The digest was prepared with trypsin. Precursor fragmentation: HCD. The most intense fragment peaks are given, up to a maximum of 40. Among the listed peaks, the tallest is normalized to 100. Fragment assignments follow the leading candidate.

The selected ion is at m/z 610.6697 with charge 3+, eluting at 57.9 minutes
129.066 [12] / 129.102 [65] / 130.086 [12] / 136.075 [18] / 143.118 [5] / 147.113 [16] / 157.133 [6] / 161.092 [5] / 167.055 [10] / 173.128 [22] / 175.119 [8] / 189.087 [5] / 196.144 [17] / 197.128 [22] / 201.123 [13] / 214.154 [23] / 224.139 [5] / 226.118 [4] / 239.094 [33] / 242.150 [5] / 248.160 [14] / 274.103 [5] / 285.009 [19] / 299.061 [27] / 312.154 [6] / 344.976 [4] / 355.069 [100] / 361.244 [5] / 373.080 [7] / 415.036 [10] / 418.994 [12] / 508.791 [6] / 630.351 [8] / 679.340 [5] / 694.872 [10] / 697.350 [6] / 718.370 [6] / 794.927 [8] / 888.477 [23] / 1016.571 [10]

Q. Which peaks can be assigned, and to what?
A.
147.11: y1
248.16: y2
361.24: y3
718.37: y6
888.48: y8
1016.57: y9
508.79: y9^2+
630.35: y12^2+
694.87: y13^2+
794.93: y15^2+
242.15: b2
129.10: y1-H2O
130.09: y1-NH3
224.14: b2-H2O
312.15: b3-NH3
697.35: b7-H2O
214.15: a2
274.10: int EGS

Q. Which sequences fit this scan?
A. QISLEGSVKGIQNDLTK (prob. 0.99)

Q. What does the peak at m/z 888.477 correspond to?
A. Peak m/z 888.477 -> y8: the last 8 residues (GIQNDLTK), charge 1+.

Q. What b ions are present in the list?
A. b2.

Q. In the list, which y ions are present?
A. y1, y2, y3, y6, y8, y9, y12, y13 and y15.